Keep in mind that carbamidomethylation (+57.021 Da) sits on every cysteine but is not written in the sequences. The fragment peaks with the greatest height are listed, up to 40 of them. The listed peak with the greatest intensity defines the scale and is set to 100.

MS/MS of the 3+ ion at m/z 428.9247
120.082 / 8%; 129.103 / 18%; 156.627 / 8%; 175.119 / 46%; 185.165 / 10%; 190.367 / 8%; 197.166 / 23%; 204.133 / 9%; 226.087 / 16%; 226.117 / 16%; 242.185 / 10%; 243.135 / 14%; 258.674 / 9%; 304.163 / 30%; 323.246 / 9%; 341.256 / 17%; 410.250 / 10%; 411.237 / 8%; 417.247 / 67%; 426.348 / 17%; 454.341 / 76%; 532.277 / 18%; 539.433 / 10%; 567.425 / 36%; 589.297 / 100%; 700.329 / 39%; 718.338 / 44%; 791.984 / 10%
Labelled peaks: 175.12 y1, 242.19 b2, 243.14 int. LE, 304.16 y2, 323.25 b3-H2O, 341.26 b3, 417.25 y3, 426.35 a4, 454.34 b4, 532.28 y4, 539.43 a5, 567.43 b5, 589.30 y5, 700.33 y6-H2O, 718.34 y6
Best candidate: KLVILEGDLER [toss-up]; or KLVIIEGDLER [toss-up]
I/L variants: identical fragment masses.
Measured neutral mass: 1283.752 Da

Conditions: The study's record names Anolis carolinensis and Pogona vitticeps. enzyme=trypsin. MS/MS on Orbitrap Exploris 480, fragmentation by HCD.